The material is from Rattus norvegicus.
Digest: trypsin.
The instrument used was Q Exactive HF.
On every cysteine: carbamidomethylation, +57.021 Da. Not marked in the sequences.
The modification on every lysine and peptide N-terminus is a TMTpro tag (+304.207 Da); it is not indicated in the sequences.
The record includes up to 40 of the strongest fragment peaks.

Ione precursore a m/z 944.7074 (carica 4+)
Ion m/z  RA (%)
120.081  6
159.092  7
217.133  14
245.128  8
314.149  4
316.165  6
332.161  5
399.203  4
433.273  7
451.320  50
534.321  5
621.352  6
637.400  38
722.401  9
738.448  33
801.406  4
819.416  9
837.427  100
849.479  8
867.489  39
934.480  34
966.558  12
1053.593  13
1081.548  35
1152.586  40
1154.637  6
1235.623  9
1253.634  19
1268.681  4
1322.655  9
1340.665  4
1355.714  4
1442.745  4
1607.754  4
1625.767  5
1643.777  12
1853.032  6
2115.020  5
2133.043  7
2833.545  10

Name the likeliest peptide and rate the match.
QTSTDPFATSSTDPFSASSNSSNTSVETWK
Match probability: 99%

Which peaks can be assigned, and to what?
immonium F (120.081) | immonium W (159.092) | internal PF-CO (217.133) | internal PF (245.128) | internal PFS-H2O (314.149) | internal PFA (316.165) | internal PFS (332.161) | b1 (433.273) | y1 (451.320) | b2 (534.321) | b3 (621.352) | y2 (637.400) | b4 (722.401) | y3 (738.448) | b5-H2O (819.416) | b5 (837.427) | y4-H2O (849.479) | y4 (867.489) | b6 (934.480) | y5 (966.558) | y6 (1053.593) | b7 (1081.548) | b8 (1152.586) | y7 (1154.637) | b9-H2O (1235.623) | b9 (1253.634) | y8 (1268.681) | b10-H2O (1322.655) | b10 (1340.665) | y9 (1355.714) | y10 (1442.745) | b13-H2O (1625.767) | b13 (1643.777) | y17 (2133.043)

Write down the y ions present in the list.
y1, y2, y3, y4, y5, y6, y7, y8, y9, y10 and y17.